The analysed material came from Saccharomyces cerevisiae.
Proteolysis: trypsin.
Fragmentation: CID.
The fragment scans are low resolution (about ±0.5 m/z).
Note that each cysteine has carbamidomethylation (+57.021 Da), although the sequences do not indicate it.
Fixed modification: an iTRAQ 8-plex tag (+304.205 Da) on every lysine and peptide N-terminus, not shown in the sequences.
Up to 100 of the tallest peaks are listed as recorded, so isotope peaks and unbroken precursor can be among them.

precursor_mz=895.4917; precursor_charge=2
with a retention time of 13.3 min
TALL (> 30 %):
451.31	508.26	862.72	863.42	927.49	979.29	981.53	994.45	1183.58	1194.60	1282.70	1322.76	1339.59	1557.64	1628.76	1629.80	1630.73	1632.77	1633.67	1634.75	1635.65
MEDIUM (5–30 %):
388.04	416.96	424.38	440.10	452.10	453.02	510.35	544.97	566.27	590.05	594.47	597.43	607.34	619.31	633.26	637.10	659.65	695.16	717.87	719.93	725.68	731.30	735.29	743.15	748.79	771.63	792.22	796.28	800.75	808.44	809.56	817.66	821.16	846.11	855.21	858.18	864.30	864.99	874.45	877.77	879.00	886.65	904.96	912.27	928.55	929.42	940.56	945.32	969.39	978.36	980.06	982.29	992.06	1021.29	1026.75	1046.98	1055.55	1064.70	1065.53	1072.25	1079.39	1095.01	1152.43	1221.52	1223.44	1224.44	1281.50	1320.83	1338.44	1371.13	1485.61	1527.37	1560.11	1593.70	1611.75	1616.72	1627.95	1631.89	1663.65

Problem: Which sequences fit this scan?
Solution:
  YQEAMQQVGK [0.99]

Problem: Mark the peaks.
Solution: 451.31 y(1), 508.26 y(2), 607.34 y(3), 735.29 y(4), 796.28 b(4), 863.42 y(5), 864.30 y(5) isotope, 886.65 parent-18^2, 927.49 b(5), 928.55 b(5) isotope, 994.45 y(6), 1055.55 b(6), 1065.53 y(7), 1183.58 b(7), 1194.60 y(8), 1282.70 b(8), 1322.76 y(9), 1339.59 b(9)